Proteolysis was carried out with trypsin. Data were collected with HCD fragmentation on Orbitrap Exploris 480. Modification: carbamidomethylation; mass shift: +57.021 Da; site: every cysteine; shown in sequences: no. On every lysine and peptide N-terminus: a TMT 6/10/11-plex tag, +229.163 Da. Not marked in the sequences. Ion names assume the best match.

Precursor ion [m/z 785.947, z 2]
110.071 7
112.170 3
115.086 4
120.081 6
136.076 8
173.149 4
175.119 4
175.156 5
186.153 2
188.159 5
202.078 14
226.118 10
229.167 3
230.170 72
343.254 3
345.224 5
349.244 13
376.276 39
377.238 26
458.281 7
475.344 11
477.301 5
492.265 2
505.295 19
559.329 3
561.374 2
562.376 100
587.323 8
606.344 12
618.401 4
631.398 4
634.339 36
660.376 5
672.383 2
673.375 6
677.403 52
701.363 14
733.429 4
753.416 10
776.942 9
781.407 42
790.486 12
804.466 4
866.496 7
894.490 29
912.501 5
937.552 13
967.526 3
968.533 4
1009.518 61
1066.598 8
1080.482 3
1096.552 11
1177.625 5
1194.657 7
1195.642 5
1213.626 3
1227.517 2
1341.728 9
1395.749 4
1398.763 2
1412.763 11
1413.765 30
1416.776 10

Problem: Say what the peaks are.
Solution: 376.276 = y(1) +K; 475.344 = y(2) +V; 562.376 = y(3) +S; 677.403 = y(4) +N(deam); 790.486 = y(5) +I; 937.552 = y(6) +F; 1066.598 = y(7) +E; 1194.657 = y(8) +Q; 377.238 = b(1) +F; 505.295 = b(2) +Q; 634.339 = b(3) +E; 781.407 = b(4) +F; 894.490 = b(5) +I; 1009.518 = b(6) +N(deam); 1096.552 = b(7) +S; 660.376 = y(4)-17; 349.244 = a(1); 477.301 = a(2); 606.344 = a(3); 753.416 = a(4); 866.496 = a(5); 776.942 = precursor-18(2+); 120.081 = imm. F; 230.170 = tag ion

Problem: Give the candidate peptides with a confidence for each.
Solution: FQEFIN(deam)SVK
Probability: 0.99
Other candidates: -

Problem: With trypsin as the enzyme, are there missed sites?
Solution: Count: 0.

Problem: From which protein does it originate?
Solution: DUF4836 family protein (EU348_18380, A0A411DRQ7, Chryseobacterium indologenes), residues 109 to 117.

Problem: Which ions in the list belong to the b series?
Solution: b1, b2, b3, b4, b5, b6 and b7.

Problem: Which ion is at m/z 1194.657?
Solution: What appears at m/z 1194.657 is y(8), namely the last 8 residues (QEFINSVK), charge 1+.